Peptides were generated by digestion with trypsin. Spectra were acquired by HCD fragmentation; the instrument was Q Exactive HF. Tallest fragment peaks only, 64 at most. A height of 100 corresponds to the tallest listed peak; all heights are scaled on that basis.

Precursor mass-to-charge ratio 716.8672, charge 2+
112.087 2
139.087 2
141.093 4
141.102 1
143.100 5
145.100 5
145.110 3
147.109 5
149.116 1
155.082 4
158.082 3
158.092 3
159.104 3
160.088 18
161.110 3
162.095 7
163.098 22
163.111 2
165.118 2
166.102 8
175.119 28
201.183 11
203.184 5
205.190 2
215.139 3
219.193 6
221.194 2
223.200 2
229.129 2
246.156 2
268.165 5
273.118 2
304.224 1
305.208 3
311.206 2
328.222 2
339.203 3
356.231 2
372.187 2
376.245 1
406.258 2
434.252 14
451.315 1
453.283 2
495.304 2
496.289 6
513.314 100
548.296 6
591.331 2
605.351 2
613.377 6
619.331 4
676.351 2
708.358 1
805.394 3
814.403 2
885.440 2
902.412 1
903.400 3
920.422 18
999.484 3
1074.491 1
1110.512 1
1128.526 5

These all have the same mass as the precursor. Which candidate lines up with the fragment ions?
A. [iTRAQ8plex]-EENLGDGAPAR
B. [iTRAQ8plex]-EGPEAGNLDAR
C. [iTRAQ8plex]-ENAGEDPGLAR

Best fit: C

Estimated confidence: near certain
Explained peaks:
| m/z | ion |
|---|---|
| 112.087 | imm(R-NH3) |
| 155.082 | int PG |
| 158.092 | y1-NH3 |
| 175.119 | y1 |
| 229.129 | y2-NH3 |
| 246.156 | y2 |
| 268.165 | int PGL |
| 339.203 | int PGLA |
| 406.258 | a1 |
| 434.252 | b1 |
| 496.289 | y5-NH3 |
| 513.314 | y5 |
| 548.296 | b2 |
| 591.331 | a3 |
| 619.331 | b3 |
| 676.351 | b4 |
| 708.358 | precursor-NH3^2+ |
| 805.394 | b5 |
| 814.403 | y8 |
| 885.440 | y9 |
| 902.412 | b6-H2O |
| 903.400 | b6-NH3 |
| 920.422 | b6 |
| 999.484 | y10 |
| 1074.491 | b8 |